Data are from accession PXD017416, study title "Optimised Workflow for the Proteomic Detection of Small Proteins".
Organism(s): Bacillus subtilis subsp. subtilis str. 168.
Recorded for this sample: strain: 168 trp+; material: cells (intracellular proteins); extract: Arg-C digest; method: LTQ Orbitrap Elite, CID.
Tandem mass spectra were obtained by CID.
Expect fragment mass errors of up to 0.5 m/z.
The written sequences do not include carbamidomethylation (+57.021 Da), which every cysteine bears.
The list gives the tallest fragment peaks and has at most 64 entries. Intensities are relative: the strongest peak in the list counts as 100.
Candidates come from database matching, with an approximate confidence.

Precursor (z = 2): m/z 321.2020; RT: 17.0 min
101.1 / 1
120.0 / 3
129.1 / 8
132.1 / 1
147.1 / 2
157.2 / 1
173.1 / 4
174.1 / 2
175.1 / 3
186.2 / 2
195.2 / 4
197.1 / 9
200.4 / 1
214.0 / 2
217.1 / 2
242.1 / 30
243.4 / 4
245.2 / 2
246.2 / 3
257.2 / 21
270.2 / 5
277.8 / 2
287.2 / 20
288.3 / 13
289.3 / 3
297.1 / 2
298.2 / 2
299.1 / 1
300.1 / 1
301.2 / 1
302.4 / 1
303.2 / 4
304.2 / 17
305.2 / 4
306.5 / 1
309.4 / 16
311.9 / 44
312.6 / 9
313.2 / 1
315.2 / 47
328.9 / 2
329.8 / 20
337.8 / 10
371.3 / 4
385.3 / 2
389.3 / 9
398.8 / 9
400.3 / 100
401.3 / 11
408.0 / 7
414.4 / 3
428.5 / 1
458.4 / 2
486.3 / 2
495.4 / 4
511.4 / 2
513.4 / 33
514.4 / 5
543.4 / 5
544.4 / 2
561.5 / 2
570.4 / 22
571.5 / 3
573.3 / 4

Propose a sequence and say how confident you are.
  AGLPGVK [almost certain, 99%]

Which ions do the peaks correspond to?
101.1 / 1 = unassigned
120.0 / 3 = unassigned
129.1 / 8 = b2
132.1 / 1 = unassigned
147.1 / 2 = unassigned
157.2 / 1 = unassigned
173.1 / 4 = unassigned
174.1 / 2 = unassigned
175.1 / 3 = unassigned
186.2 / 2 = unassigned
195.2 / 4 = unassigned
197.1 / 9 = unassigned
200.4 / 1 = unassigned
214.0 / 2 = unassigned
217.1 / 2 = unassigned
242.1 / 30 = b3
243.4 / 4 = unassigned
245.2 / 2 = unassigned
246.2 / 3 = y2
257.2 / 21 = y5++
270.2 / 5 = unassigned
277.8 / 2 = unassigned
287.2 / 20 = unassigned
288.3 / 13 = unassigned
289.3 / 3 = unassigned
297.1 / 2 = unassigned
298.2 / 2 = unassigned
299.1 / 1 = unassigned
300.1 / 1 = unassigned
301.2 / 1 = unassigned
302.4 / 1 = unassigned
303.2 / 4 = y3
304.2 / 17 = unassigned
305.2 / 4 = unassigned
306.5 / 1 = unassigned
309.4 / 16 = unassigned
311.9 / 44 = precursor-H2O++
312.6 / 9 = unassigned
313.2 / 1 = unassigned
315.2 / 47 = unassigned
328.9 / 2 = unassigned
329.8 / 20 = unassigned
337.8 / 10 = unassigned
371.3 / 4 = unassigned
385.3 / 2 = unassigned
389.3 / 9 = unassigned
398.8 / 9 = unassigned
400.3 / 100 = y4
401.3 / 11 = y4 13C
408.0 / 7 = unassigned
414.4 / 3 = unassigned
428.5 / 1 = unassigned
458.4 / 2 = unassigned
486.3 / 2 = unassigned
495.4 / 4 = unassigned
511.4 / 2 = unassigned
513.4 / 33 = y5
514.4 / 5 = y5 13C
543.4 / 5 = unassigned
544.4 / 2 = unassigned
561.5 / 2 = unassigned
570.4 / 22 = y6
571.5 / 3 = y6 13C
573.3 / 4 = unassigned